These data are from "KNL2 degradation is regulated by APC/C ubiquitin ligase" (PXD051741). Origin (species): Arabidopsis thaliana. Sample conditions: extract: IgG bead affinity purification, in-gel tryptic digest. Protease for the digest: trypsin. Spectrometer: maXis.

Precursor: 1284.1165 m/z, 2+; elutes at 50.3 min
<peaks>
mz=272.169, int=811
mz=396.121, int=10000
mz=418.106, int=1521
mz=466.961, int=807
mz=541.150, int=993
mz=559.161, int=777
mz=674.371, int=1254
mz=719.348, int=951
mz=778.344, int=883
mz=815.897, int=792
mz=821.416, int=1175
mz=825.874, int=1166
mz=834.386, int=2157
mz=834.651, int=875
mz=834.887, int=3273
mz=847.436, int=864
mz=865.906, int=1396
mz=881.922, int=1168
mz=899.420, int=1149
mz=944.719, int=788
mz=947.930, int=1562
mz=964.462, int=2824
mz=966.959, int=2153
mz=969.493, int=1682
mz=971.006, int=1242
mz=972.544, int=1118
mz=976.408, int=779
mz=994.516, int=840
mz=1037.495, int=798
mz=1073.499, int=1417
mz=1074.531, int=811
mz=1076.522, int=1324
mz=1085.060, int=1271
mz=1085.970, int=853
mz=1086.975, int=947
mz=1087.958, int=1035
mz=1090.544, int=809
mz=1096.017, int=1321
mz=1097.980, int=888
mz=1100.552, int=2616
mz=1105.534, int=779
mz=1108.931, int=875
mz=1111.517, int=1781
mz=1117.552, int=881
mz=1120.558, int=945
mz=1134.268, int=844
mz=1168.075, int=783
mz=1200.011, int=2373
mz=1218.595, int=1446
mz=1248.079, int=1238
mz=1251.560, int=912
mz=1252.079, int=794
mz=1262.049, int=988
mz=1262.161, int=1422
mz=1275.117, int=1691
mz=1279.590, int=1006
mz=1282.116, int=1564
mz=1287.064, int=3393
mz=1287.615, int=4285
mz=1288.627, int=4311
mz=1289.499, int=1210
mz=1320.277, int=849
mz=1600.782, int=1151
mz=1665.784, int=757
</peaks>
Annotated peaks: [(272.169, "y(2)"), (1074.531, "y(12)"), (1600.782, "y(17)"), (969.493, "y(11)-H2O"), (1275.117, "precursor-H2O^2")]
ID: AQNTPEPASAPANMLSFGGVGGPGSPR, 0.60 / anything else, 0.40
Precursor neutral mass: 2566.218 Da